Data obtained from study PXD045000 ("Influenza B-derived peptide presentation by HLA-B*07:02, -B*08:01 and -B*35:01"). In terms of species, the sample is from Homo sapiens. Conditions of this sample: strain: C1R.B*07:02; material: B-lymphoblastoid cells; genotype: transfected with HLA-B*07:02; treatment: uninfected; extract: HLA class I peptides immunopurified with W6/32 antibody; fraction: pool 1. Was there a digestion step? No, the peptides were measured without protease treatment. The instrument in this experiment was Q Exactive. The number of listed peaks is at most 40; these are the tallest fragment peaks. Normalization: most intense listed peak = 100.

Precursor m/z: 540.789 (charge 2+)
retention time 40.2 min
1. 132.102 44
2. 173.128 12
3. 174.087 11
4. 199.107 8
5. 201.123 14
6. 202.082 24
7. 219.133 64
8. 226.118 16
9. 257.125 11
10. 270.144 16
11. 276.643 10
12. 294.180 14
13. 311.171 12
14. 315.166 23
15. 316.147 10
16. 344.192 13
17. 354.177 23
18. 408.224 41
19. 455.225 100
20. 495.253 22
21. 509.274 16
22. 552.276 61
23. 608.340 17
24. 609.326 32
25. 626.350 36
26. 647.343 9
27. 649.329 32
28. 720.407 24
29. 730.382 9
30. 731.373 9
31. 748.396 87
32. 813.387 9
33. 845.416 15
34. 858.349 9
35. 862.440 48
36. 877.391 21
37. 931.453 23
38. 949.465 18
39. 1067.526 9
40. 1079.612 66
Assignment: TPQQPPVNSL [probable]; PTQQPPVNSL [outside chance]
PTMs: none | Share of listed intensity explained: 82% | Bonds covered: 7 of 9 | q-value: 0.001 | Protein's organism: Homo sapiens | Residues whose order the peaks leave open: T1-P2
Identified fragments for the leading candidate: y1 (132.102), internal-NS-28 (174.087), b2 (199.107), y2-18 (201.123), internal-NS (202.082), y2 (219.133), internal-PQ (226.118), internal-QQ (257.125), internal-PPV (294.180), internal-PVN (311.171), y3-18 (315.166), y3-17 (316.147), internal-PQQ (354.177), internal-PPVN (408.224), b4 (455.225), internal-PPVNS (495.253), b5 (552.276), y6-18 (608.340), y6-17 (609.326), y6 (626.350), b6 (649.329), a7 (720.407), b7-18 (730.382), b7-17 (731.373), b7 (748.396), b8-17 (845.416), b8 (862.440), b9-18 (931.453), b9 (949.465)